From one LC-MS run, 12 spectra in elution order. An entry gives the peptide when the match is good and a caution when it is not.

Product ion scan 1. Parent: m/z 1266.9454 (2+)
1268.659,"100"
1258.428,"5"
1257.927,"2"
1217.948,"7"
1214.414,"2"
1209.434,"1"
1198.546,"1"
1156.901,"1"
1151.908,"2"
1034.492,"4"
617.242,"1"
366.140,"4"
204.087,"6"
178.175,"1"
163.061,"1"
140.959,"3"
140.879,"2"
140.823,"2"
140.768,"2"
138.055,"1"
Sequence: DDEKEPEEGEDDRDS(+79.97)ANGEDDS (uncertain)
Matched peaks: 617.24 (b5); 1151.91 (y20++); 1156.90 (b20++); 1214.41 (b21++); 1217.95 (prec-H3PO4++); 1257.93 (prec-H2O++); 1258.43 (prec-NH3++)

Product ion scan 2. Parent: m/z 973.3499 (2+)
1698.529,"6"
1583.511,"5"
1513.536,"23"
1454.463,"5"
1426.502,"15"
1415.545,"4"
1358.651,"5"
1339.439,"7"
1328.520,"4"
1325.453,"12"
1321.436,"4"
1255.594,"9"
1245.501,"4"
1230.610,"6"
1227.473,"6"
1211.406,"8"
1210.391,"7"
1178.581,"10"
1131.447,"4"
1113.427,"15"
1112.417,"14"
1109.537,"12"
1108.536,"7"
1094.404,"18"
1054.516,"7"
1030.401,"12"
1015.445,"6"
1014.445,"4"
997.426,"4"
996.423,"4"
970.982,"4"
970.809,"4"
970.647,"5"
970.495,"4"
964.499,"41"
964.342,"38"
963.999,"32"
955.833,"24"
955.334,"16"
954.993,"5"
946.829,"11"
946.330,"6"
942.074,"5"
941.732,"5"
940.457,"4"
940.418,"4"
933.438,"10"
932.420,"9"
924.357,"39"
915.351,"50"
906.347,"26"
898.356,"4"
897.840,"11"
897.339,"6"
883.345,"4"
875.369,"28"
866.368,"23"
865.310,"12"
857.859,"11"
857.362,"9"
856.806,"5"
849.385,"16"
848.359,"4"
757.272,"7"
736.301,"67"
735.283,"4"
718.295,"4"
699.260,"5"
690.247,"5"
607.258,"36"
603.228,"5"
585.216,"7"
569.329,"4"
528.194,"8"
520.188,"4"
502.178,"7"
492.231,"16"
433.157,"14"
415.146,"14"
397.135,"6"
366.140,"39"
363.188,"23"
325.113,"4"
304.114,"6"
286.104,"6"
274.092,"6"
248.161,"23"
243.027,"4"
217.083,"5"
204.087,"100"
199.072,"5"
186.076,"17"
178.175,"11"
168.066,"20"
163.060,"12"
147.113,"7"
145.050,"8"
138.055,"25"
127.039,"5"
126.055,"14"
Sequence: ESSESTNT(+79.97)T(+79.97)IEDEDTK (secure)
Matched peaks: 147.11 (y1); 199.07 (b2-H2O); 217.08 (b2); 248.16 (y2); 286.10 (b3-H2O); 304.11 (b3); 363.19 (y3); 415.15 (b4-H2O); 433.16 (b4); 492.23 (y4); 502.18 (b5-H2O); 520.19 (b5); 603.23 (b6-H2O); 607.26 (y5); 718.30 (y6-H2O); 735.28 (b7); 736.30 (y6); 757.27 (y12++); 849.39 (y7); 865.31 (y14++); 924.36 (prec-H3PO4++); 932.42 (y8-H3PO4); 964.34 (prec-H2O++); 1030.40 (y8); 1112.42 (b10-H3PO4); 1113.43 (y9-H3PO4); 1210.39 (b10); 1211.41 (y9); 1227.47 (y10-H3PO4); 1321.44 (b11-H2O); 1325.45 (y10); 1328.52 (y11-H3PO4); 1339.44 (b11); 1426.50 (y11); 1454.46 (b12); 1513.54 (y12); 1583.51 (b13); 1698.53 (b14)

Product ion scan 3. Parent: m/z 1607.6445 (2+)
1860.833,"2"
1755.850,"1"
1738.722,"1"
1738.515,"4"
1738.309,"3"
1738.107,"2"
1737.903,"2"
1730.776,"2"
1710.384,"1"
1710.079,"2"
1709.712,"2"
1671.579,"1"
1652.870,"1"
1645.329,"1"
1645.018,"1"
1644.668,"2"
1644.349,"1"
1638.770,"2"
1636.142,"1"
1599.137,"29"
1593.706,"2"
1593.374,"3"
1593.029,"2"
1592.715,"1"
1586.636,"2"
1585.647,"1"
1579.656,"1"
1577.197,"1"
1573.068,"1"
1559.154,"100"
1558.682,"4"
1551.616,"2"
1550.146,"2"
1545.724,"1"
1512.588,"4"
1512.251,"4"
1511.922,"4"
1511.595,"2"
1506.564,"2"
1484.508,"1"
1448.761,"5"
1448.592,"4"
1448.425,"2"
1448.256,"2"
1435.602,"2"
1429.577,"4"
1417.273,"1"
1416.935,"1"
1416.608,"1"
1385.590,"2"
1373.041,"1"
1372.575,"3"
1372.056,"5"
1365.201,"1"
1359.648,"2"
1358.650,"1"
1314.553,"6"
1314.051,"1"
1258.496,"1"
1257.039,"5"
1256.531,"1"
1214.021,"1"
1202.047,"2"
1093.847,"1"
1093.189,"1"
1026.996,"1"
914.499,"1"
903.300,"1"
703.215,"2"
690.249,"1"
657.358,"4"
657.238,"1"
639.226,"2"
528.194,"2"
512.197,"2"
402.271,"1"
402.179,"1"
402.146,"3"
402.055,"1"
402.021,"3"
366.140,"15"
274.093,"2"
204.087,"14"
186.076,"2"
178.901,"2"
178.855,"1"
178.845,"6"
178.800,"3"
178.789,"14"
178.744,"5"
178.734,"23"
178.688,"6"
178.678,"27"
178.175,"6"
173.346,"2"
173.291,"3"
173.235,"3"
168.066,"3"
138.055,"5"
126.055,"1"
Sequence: GGQDDDDAETGLT(+79.97)EGEGEGEEEKEPENLGK (outside chance); GGQDDDDAET(+79.97)GLTEGEGEGEEEKEPENLGK (outside chance)
Same sequence; the site is what is uncertain.
Matched peaks (best match): 657.36 (y6); 703.22 (b7); 903.30 (b9); 914.50 (y8); 1256.53 (y23++); 1314.05 (y24++); 1358.65 (y12); 1359.65 (y12 isotope); 1484.51 (b14); 1599.14 (prec-NH3++); 1730.78 (y16)

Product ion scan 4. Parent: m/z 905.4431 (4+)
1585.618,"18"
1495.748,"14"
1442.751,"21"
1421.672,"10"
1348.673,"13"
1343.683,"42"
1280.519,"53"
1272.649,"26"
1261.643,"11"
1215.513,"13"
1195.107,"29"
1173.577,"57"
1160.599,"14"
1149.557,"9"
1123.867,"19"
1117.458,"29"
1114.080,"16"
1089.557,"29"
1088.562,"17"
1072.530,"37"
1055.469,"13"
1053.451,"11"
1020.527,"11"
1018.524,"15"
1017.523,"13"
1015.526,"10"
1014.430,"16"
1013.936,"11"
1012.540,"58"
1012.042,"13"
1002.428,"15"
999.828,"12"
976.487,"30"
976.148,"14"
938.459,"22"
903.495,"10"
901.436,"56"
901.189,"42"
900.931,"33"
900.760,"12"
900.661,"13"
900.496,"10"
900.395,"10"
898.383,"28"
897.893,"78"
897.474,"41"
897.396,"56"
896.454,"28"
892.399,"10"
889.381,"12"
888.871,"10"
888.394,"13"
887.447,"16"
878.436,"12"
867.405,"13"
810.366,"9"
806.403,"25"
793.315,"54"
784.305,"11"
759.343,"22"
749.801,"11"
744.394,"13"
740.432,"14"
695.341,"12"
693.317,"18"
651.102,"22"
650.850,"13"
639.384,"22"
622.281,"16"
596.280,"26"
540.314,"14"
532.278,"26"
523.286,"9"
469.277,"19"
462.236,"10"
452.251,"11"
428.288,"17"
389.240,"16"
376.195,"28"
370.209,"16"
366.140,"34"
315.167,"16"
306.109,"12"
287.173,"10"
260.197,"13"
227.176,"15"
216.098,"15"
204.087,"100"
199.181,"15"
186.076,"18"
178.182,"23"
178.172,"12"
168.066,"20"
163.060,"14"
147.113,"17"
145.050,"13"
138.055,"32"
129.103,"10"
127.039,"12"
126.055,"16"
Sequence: unidentified

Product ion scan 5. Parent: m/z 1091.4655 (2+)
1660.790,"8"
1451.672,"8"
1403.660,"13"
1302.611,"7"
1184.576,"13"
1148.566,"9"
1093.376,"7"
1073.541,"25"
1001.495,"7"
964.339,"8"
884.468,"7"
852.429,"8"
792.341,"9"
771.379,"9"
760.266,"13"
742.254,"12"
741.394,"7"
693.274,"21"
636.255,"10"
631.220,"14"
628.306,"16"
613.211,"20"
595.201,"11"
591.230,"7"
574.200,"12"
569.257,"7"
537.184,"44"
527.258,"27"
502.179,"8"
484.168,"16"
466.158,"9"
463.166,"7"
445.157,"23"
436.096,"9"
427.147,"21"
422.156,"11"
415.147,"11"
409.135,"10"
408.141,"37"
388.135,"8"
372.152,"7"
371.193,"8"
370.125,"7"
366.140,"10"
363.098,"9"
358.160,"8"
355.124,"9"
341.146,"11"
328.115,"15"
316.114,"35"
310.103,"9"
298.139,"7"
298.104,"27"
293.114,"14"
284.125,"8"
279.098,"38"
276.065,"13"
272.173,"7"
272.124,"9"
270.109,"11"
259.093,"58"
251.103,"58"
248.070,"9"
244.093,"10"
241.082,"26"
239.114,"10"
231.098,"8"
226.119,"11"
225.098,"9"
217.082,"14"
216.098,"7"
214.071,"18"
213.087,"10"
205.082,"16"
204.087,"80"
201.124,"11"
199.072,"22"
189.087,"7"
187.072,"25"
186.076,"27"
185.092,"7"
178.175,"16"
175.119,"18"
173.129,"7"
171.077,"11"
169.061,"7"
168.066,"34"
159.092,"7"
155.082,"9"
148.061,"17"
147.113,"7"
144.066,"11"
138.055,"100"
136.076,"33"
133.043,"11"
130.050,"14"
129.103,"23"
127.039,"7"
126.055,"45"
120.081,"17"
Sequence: ESESC(+57.02)DC(+57.02)LQGFQLTHSLGGG (probable)
Matched peaks: 120.08 (imm. F); 133.04 (imm. C(cam)); 189.09 (a2); 199.07 (b2-H2O); 217.08 (b2); 328.12 (b3-H2O); 415.15 (b4-H2O); 527.26 (y6); 628.31 (y7); 741.39 (y8); 852.43 (y9-NH3); 1073.54 (y11); 1184.58 (y12-NH3)

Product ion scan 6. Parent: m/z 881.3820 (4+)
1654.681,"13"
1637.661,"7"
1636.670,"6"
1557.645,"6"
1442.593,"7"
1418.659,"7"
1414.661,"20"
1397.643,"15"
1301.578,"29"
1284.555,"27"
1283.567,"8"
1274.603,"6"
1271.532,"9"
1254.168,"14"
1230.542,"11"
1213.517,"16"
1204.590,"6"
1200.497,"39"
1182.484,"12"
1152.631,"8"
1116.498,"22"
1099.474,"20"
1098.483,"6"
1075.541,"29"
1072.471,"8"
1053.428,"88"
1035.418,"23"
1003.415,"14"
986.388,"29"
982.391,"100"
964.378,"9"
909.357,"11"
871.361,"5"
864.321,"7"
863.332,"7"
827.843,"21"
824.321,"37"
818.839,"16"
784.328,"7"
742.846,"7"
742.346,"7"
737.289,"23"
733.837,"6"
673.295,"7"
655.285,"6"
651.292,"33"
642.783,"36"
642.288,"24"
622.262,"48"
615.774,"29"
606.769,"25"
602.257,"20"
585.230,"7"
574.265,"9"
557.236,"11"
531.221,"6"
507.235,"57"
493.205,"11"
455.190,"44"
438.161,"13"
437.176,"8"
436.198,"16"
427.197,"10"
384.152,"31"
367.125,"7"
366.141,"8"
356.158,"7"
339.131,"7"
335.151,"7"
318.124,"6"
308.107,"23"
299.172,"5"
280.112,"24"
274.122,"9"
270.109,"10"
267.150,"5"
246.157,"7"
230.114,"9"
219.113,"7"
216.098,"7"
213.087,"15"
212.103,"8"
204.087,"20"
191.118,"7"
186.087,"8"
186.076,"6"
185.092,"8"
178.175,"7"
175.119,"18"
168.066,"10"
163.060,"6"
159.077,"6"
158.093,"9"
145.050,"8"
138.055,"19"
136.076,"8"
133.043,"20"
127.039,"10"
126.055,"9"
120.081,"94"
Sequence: QTFTGHESDINAIC(+57.02)FFPN(+0.98)GNAFATGSDDATC(+57.02)R (probable)
Matched peaks: 120.08 (imm. F); 133.04 (imm. C(cam)); 158.09 (y1-NH3); 159.08 (int(TG)); 175.12 (y1); 186.09 (int(NA)); 191.12 (int(AF-CO)); 212.10 (b2-H2O); 213.09 (b2-NH3); 219.11 (int(AF)); 230.11 (b2); 270.11 (int(PN(+0.98)G)); 274.12 (int(IC(+57.02))); 280.11 (int(C(+57.02)F-CO)); 299.17 (int(INA)); 308.11 (int(C(+57.02)F)); 318.12 (y2-NH3); 335.15 (y2); 384.15 (int(PN(+0.98)GN)); 436.20 (y3); 455.19 (int(PN(+0.98)GNA)); 493.21 (b9-H2O++); 507.24 (y4); 602.26 (int(PN(+0.98)GNAF)); 606.77 (b11-H2O++); 615.77 (b11++); 622.26 (y5); 642.29 (b12-H2O++); 642.78 (b12-NH3++); 651.29 (b12++); 655.29 (b6-NH3); 737.29 (y6); 784.33 (b7-NH3); 818.84 (y16-H2O++); 824.32 (y7); 827.84 (y16++); 863.33 (y8-H2O); 864.32 (y8-NH3); 871.36 (b8-NH3); 964.38 (y9-H2O); 982.39 (y9); 986.39 (b9-NH3); 1003.42 (b9); 1035.42 (y10-H2O); 1053.43 (y10); 1099.47 (b10-NH3); 1116.50 (b10); 1182.48 (y11-H2O); 1200.50 (y11); 1213.52 (b11-NH3); 1230.54 (b11); 1271.53 (y12); 1283.57 (b12-H2O); 1284.56 (b12-NH3); 1301.58 (b12); 1397.64 (b13-NH3); 1414.66 (b13); 1442.59 (y14); 1636.67 (y16-H2O); 1637.66 (y16-NH3); 1654.68 (y16)

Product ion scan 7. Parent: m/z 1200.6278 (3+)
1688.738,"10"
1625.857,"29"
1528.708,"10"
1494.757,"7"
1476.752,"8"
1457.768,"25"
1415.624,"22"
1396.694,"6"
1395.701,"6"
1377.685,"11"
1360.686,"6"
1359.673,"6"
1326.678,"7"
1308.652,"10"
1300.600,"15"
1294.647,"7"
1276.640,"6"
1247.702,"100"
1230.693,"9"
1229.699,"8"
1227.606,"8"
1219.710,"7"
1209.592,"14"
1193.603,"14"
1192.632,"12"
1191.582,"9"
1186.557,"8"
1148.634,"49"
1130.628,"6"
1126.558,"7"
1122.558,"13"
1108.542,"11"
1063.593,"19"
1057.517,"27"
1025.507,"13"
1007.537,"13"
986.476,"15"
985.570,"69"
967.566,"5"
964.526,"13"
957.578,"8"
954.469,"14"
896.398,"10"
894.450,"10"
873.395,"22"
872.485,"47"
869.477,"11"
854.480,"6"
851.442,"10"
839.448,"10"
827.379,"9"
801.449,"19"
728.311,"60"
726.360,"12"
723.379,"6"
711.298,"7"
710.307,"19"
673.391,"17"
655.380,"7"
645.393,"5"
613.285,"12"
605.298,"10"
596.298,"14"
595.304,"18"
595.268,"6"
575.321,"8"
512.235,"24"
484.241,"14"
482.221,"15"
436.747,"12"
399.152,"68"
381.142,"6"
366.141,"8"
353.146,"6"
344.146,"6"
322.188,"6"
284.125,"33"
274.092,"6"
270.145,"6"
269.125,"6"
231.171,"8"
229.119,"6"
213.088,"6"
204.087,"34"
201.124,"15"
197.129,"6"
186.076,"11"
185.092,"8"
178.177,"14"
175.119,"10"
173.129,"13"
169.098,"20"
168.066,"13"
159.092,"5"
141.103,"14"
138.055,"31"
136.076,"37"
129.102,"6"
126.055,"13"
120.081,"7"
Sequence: KGSITSVQAIYVPADDLTDPAPATTFAHLDATTVL (probable)
Matched peaks: 120.08 (imm. F); 136.08 (imm. Y); 169.10 (b2-NH3); 231.17 (y2); 270.15 (int(PAT)); 284.13 (int(PAD)); 322.19 (int(AHL)); 344.15 (int(DDL)); 399.15 (int(PADD)); 436.75 (b9++); 512.24 (int(PADDL)); 613.29 (int(PADDLT)); 645.39 (a7); 655.38 (b7-H2O); 673.39 (b7); 801.45 (b8); 854.48 (b9-H2O); 869.48 (y8); 872.49 (b9); 957.58 (a10); 967.57 (b10-H2O); 985.57 (b10); 1130.63 (b11-H2O); 1148.63 (b11); 1219.71 (a12); 1229.70 (b12-H2O); 1230.69 (b12-H2O isotope); 1247.70 (b12); 1457.77 (y14); 1625.86 (y16)

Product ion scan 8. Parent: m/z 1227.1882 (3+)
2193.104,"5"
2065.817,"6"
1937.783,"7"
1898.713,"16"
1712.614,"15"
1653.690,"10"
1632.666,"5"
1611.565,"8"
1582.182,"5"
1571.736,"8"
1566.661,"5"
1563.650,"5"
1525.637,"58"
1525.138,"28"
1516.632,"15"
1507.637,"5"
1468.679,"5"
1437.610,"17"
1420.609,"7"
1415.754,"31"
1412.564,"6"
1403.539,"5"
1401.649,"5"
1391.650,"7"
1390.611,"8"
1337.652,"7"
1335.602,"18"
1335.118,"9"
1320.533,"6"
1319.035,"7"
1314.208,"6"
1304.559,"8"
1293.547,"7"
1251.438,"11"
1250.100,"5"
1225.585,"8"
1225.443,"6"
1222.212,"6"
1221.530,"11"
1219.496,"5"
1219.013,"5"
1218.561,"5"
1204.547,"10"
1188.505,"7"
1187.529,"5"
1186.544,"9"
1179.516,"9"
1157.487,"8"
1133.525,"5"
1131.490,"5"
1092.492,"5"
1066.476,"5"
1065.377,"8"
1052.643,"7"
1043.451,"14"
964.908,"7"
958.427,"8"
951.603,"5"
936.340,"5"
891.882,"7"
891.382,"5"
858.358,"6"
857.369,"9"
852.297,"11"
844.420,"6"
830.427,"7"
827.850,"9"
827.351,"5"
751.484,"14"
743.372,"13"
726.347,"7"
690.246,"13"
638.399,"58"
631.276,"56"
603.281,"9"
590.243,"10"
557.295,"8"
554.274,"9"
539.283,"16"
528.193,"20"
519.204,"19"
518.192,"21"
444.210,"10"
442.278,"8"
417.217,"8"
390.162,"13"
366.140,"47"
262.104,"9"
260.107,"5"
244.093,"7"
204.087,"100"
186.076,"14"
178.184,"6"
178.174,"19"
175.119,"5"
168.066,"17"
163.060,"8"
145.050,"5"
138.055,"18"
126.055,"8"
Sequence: C(+57.02)VEELPEWNFDGSSTFQSEGSNSDM(+15.99)YLHPVAM (secure)
Matched peaks: 260.11 (b2); 417.22 (y4); 518.19 (b4); 554.27 (y5); 603.28 (a5); 631.28 (b5); 827.35 (y15++); 827.85 (y15++ isotope); 830.43 (y7); 857.37 (b7); 891.38 (y16++); 891.88 (y16++ isotope); 964.91 (y17++); 1043.45 (b8); 1092.49 (y9); 1157.49 (b9); 1179.52 (y10); 1188.51 (y22++); 1221.53 (prec-NH3+++); 1293.55 (y11); 1304.56 (b10); 1319.04 (y24++); 1420.61 (y13-NH3); 1437.61 (y13); 1516.63 (y27-NH3++); 1525.14 (y27++); 1525.64 (y27++ isotope); 1563.65 (b13); 1566.66 (y14); 1632.67 (b14-H2O); 1653.69 (y15)

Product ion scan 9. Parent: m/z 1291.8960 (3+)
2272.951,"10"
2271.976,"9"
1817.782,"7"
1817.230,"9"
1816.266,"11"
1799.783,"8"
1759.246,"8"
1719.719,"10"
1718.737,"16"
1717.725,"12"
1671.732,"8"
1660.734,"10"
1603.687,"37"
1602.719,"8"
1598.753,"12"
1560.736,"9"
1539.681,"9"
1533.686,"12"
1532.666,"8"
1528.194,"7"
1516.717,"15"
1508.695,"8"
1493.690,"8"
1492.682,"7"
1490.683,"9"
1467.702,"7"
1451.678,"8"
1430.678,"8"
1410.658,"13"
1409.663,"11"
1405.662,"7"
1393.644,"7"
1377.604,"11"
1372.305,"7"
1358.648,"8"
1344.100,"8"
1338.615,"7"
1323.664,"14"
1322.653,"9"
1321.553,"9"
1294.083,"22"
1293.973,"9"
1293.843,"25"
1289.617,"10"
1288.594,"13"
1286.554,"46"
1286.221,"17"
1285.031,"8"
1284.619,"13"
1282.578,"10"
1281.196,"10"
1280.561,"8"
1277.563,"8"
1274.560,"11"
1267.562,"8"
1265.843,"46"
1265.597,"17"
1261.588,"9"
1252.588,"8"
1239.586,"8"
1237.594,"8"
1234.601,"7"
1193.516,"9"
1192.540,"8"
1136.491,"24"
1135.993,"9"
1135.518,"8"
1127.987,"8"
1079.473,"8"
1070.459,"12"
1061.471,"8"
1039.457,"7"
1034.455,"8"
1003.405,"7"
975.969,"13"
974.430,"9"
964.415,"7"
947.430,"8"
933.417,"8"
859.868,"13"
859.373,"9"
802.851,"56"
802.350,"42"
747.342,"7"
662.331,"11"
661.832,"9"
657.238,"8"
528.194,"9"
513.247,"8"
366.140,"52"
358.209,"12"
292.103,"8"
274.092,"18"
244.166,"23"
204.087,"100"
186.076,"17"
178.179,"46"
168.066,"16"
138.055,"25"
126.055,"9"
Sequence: none found

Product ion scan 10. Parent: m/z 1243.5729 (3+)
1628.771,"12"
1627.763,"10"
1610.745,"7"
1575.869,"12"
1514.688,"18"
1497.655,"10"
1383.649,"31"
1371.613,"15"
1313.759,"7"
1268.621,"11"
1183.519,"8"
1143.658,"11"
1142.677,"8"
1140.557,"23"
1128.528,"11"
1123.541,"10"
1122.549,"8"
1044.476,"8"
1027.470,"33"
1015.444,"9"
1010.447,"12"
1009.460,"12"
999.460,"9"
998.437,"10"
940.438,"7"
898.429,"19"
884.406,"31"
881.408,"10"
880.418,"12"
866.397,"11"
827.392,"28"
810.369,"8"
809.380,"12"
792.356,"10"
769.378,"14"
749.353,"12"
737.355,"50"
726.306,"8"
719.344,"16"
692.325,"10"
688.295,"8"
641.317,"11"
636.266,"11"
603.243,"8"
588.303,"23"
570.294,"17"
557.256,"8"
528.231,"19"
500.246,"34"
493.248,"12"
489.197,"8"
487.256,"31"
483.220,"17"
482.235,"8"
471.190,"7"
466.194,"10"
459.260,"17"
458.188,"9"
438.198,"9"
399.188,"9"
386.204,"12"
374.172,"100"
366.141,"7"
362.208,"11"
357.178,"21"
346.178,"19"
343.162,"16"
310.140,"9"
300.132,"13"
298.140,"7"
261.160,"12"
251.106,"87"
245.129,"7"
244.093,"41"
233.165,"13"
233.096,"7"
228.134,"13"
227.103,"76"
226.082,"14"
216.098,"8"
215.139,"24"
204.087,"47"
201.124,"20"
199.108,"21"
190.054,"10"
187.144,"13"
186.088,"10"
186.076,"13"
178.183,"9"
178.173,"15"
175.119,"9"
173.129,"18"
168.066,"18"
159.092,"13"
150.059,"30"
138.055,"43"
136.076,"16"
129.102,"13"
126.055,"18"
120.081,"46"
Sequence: SLGQNPTEAELQDM(+15.99)VGEVDADGSGTIDFPEFLSLM (probable)
Matched peaks: 120.08 (imm. F); 150.06 (y1); 173.13 (a2); 201.12 (b2); 244.09 (int(ADG)); 300.13 (int(GQN)); 357.18 (int(LQD)); 374.17 (int(FPE)); 386.20 (b4); 399.19 (int(PTEA)); 482.24 (b5-H2O); 483.22 (b5-NH3); 487.26 (int(PEFL)); 489.20 (int(DFPE)); 500.25 (b5); 528.23 (int(PTEAE)); 641.32 (int(PTEAEL)); 809.38 (b8-H2O); 810.37 (b8-NH3); 827.39 (b8); 880.42 (b9-H2O); 881.41 (b9-NH3); 898.43 (b9); 1009.46 (b10-H2O); 1010.45 (b10-NH3); 1027.47 (b10); 1122.55 (b11-H2O); 1123.54 (b11-NH3); 1140.56 (b11); 1268.62 (b12); 1383.65 (b13); 1610.75 (y15-H2O); 1628.77 (y15)

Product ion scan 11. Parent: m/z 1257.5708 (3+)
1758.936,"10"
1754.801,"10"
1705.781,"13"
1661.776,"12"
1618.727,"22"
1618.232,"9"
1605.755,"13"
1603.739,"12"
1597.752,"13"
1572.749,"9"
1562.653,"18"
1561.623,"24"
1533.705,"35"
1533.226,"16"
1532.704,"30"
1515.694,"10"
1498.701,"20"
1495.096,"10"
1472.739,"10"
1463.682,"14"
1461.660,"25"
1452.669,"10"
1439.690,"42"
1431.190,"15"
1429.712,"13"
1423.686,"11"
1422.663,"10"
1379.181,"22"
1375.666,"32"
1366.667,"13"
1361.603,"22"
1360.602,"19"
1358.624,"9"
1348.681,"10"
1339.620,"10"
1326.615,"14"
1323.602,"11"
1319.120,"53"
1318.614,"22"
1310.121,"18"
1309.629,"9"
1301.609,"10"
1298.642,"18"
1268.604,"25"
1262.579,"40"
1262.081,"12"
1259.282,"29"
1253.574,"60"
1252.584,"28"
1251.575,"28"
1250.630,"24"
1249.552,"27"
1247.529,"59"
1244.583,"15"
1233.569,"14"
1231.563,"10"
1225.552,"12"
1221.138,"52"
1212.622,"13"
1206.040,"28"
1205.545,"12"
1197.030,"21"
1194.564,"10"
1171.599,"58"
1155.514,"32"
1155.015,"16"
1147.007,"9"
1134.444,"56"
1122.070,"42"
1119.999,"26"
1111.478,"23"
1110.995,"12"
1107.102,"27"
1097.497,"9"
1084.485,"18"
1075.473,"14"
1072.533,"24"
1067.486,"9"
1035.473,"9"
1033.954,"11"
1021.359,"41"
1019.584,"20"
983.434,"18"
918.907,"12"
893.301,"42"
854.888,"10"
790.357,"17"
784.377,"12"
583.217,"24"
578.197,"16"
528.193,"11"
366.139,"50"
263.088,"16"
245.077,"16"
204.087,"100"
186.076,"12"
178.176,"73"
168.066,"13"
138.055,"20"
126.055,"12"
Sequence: AAC(+57.02)EQ(+0.98)LHQQQQQQQEETTAATLLLQGEEEGEED (outside chance); AAC(+57.02)EQLHQQ(+0.98)QQQQQEETTAATLLLQGEEEGEED (outside chance); AAC(+57.02)EQLHQQQ(+0.98)QQQQEETTAATLLLQGEEEGEED (outside chance); AAC(+57.02)EQLHQQQQ(+0.98)QQQEETTAATLLLQGEEEGEED (outside chance)
Same sequence; the site is what is uncertain.
Matched peaks (best match): 245.08 (y2-H2O); 263.09 (y2); 578.20 (y5); 790.36 (b13++); 893.30 (y8); 918.91 (b15++); 983.43 (b16++); 1021.36 (y9); 1033.95 (b17++); 1075.47 (b18-H2O++); 1084.49 (b18++); 1111.00 (b19-H2O++); 1111.48 (b19-NH3++); 1120.00 (b19++); 1134.44 (y10); 1147.01 (b20-NH3++); 1155.51 (b20++); 1197.03 (b21-H2O++); 1206.04 (b21++); 1247.53 (y11); 1251.58 (prec-H2O+++); 1253.57 (b22-H2O++); 1262.58 (b22++); 1310.12 (b23-H2O++); 1319.12 (b23++); 1323.60 (b11); 1360.60 (y12); 1361.60 (y12 isotope); 1366.67 (b24-H2O++); 1375.67 (b24++); 1431.19 (b25-NH3++); 1439.69 (b25++); 1461.66 (y13); 1515.69 (y14-NH3); 1532.70 (y14); 1533.71 (y14 isotope); 1562.65 (b13-NH3); 1603.74 (y15); 1605.76 (y28++); 1661.78 (b29++); 1754.80 (b31++)

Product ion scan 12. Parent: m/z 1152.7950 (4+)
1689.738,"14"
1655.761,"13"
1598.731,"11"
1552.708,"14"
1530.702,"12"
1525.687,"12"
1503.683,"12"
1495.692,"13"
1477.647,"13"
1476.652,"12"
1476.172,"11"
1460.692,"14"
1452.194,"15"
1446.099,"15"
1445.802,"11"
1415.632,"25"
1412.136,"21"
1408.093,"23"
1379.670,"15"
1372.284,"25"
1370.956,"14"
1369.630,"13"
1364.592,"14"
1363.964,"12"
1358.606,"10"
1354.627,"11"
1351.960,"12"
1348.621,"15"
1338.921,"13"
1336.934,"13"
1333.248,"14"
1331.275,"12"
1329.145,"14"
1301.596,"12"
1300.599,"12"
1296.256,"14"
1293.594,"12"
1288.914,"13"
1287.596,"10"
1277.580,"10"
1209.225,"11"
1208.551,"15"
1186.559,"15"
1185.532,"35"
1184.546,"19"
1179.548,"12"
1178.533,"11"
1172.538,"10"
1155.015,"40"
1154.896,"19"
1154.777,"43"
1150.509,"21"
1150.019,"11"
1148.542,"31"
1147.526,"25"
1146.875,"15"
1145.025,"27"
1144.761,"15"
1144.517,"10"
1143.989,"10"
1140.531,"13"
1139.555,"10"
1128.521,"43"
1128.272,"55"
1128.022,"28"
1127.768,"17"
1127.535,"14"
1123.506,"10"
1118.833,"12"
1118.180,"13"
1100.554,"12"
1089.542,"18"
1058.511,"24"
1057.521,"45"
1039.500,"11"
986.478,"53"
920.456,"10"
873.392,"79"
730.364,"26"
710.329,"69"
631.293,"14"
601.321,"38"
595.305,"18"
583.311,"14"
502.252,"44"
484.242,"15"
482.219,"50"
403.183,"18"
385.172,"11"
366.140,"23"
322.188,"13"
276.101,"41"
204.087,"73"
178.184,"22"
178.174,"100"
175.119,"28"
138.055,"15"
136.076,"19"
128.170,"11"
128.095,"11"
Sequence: VSDTVVEPYNATLSIHQLVENTDETYC(+57.02)IDNEALYDIC(+57.02)FR picked at isotope +1 (favoured); VSDTVVEPYNAILSIHQLIENTDETFC(+47.98)IDNEALYDIC(+57.02)FR (outside chance)
The fragments do not clearly separate these candidates.
Matched peaks (best match): 136.08 (imm. Y); 175.12 (y1); 322.19 (y2); 385.17 (b4-H2O); 403.18 (b4); 482.22 (y3); 484.24 (b5-H2O); 502.25 (b5); 583.31 (b6-H2O); 595.31 (y4); 601.32 (b6); 710.33 (y5); 730.36 (b7); 873.39 (y6); 986.48 (y7); 1039.50 (y8-H2O); 1057.52 (y8); 1127.77 (y38++++); 1128.02 (y38++++ isotope); 1128.27 (y38++++ 2nd isotope); 1128.52 (y38++++ 3rd isotope); 1186.56 (y9); 1300.60 (y10); 1301.60 (y10 isotope); 1415.63 (y11)

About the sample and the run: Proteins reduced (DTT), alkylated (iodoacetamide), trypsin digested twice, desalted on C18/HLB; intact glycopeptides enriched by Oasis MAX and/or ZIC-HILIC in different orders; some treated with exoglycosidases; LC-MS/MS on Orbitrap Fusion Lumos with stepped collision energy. Sample details: organism: Mus musculus; material: brain; treatment: untreated; extract: MAX glycopeptide enrichment. The peptides result from digestion with trypsin. Fragmentation by HCD; spectra measured on Orbitrap Fusion Lumos.